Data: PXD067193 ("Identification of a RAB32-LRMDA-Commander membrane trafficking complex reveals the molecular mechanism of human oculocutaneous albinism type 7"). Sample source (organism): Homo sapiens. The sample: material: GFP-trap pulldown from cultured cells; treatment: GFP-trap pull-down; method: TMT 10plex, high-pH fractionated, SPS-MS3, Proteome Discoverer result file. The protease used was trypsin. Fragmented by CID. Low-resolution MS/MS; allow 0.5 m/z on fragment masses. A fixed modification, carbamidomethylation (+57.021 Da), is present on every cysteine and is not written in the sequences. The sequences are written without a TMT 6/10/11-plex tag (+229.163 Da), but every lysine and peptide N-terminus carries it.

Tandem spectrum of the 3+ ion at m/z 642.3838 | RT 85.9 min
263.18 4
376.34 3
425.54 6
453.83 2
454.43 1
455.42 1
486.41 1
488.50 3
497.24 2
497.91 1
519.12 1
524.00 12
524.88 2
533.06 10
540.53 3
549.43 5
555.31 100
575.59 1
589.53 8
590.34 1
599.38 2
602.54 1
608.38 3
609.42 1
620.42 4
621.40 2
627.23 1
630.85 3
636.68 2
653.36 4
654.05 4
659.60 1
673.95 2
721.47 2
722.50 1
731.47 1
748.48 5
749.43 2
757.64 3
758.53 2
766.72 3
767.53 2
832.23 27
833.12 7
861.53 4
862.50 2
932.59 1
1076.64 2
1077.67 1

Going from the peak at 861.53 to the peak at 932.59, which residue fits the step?
The gap amounts to 71.06; the matching residue is alanine (A) at residue mass 71.04.

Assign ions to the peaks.
263.18 y_2; 524.00 b_8-H2O 2+; 533.06 b_8 2+; 555.31 b_11 3+; 589.53 b_9 2+; 608.38 b_3; 609.42 b_3 M+1; 620.42 y_3; 621.40 y_3 M+1; 653.36 b_10 2+; 721.47 b_4; 722.50 b_4 M+1; 748.48 y_4; 749.43 y_4 M+1; 832.23 b_11 2+; 861.53 y_5; 862.50 y_5 M+1; 932.59 y_6; 1076.64 y_8; 1077.67 y_8 M+1

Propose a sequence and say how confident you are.
LQHLQGSALQKPF, firm

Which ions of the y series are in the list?
y2, y3, y4, y5, y6 and y8.